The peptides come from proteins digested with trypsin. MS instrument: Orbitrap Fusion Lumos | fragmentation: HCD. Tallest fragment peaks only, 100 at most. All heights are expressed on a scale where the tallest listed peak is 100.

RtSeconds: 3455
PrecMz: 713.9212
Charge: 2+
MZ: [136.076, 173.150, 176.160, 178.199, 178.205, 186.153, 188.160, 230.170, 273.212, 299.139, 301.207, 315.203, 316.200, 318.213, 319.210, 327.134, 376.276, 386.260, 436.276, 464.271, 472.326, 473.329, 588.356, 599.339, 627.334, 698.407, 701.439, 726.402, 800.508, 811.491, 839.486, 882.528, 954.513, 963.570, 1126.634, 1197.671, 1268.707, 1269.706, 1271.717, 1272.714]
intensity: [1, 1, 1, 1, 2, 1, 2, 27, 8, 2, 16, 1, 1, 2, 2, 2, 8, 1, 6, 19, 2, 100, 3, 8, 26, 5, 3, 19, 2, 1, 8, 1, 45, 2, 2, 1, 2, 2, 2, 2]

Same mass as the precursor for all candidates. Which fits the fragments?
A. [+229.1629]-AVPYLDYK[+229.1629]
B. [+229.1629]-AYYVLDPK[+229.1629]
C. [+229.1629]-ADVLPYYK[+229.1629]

Choice B ([+229.1629]-AYYVLDPK[+229.1629]). How many b and y ions match? 3 for A, 13 for B and 3 for C.

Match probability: 0.99
Identified fragments: 473.329 [y2] | 954.513 [b6] | 230.170 [cleaved tag] | 627.334 [b3] | 464.271 [b2] | 726.402 [b4] | 301.207 [b1] | 273.212 [a1] | 376.276 [y1] | 599.339 [a3] | 839.486 [b5] | 436.276 [a2] | 698.407 [a4] | 701.439 [y4] | 588.356 [y3] | 963.570 [y6] | 800.508 [y5] | 327.134 [int(YY)] | 1126.634 [y7] | 299.139 [int(YY-CO)] | 136.076 [Y immonium] | 811.491 [a5]